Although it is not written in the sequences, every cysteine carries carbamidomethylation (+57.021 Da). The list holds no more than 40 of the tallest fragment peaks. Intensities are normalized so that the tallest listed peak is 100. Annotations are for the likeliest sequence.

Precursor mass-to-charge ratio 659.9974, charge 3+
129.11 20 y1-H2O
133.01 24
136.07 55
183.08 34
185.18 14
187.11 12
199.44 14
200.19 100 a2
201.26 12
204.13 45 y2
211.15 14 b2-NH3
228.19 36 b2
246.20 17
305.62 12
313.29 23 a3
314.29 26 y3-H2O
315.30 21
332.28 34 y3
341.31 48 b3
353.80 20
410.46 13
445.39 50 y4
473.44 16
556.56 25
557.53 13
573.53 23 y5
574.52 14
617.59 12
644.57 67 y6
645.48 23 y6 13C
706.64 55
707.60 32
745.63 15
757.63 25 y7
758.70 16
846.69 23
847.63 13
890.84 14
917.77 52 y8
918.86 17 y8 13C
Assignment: NLLFNDNTECLAQLQGK [0.99]
Elemental formula: C84H136N24O29S | Calculated mass: 1976.9626 Da | Precursor mass error: +3.9 ppm | Share of listed intensity explained: 55% | Cleavages seen: 9 of 16 | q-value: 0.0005 | Precursor neutral mass: 1976.970 Da | Residues whose order the peaks leave open: N1-L2, F4-E9, G16-K17

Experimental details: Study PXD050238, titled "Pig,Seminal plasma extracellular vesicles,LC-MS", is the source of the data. Organism(s): Sus scrofa domesticus. The sample: strain: Yorkshire; material: seminal plasma extracellular vesicles; extract: ultracentrifugation-isolated vesicles, urea lysis, FASP trypsin digest. The protease here was trypsin. Run on Orbitrap Fusion, fragmented with HCD. Fragment masses are of low resolution, good to about 0.5 m/z.